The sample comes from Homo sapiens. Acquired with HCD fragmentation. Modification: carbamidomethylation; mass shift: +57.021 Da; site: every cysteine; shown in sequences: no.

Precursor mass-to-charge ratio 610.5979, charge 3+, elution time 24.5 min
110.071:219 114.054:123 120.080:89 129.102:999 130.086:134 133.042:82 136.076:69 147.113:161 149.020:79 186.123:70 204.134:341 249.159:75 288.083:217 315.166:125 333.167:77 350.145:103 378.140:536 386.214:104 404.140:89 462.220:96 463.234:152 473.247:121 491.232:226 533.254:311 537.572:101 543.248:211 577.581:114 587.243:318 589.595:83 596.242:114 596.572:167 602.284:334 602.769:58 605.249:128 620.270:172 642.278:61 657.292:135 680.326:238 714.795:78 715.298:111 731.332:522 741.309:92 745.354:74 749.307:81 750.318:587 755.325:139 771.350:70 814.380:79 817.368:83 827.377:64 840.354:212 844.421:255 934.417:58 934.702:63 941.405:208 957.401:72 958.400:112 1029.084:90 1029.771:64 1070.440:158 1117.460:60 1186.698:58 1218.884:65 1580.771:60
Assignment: (ac)-CKADDKETCFAEEGK
Posterior probability: 90%
Modified residues: acetylation on the N-terminus
Share of listed intensity explained: 44%
Order not shown by the fragments: D5-K6
Interpreted peaks: y(1) 147.113; y(2) 204.134; y(4) 462.220; y(5) 533.254; y(6) 680.326; y(7) 840.354; y(8) 941.405; y(9) 1070.440; y(11)^2+ 657.292; y(12)^2+ 714.795; y(13)^2+ 750.318; y(14)^2+ 814.380; y(14)^3+ 543.248; b(12)^2+ 749.307; y(1)-18 129.102; y(1)-17 130.086; y(2)-18 186.123; y(3)-18 315.166; y(13)-18^2+ 741.309; immonium F 120.080; immonium C(cam) 133.042; y(12)^2+ 13C 715.298